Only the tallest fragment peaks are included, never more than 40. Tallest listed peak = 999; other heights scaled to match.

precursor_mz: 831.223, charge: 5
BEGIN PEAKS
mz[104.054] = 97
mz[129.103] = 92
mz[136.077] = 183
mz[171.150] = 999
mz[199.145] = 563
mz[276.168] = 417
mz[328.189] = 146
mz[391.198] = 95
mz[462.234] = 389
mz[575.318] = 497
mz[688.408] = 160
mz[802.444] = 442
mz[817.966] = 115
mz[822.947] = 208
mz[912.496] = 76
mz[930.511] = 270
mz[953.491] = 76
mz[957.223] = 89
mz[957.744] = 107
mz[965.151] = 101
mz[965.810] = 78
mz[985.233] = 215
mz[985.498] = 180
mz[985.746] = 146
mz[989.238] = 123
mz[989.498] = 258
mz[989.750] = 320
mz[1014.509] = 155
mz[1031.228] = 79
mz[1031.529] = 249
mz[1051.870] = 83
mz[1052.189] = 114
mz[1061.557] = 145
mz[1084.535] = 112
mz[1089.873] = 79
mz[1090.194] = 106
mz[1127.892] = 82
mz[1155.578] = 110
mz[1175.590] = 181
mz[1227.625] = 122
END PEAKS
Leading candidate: VVEAEAEVPRAMAEALRQGKLGVMDYYNMQNLLADTR (probable)
Mods: none | Formula: C178H291N51O57S3 | Observed mass: 4151.079 Da | Stretches of unproven order: A4-Y27, T36-R37
Peak labels:
276.168 → y2
391.198 → y3
462.234 → y4
575.318 → y5
688.408 → y6
802.444 → y7
930.511 → y8
1061.557 → y9
1175.590 → y10
199.145 → b2
328.189 → b3
1155.578 → b31(3+)
912.496 → y8-H2O
171.150 → a2
104.054 → imm(M)
136.077 → imm(Y)

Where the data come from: In terms of species, the sample is from Desulfofundulus sp. TPOSR. Sample conditions: strain: TPOSR (DSM 110707); genome: GCF_011393055.1; material: cells; treatment: lactate (20 mM) as electron donor; time: mid-exponential phase. Cleaved with trypsin. Spectra were recorded on Orbitrap Exploris 480 using HCD fragmentation.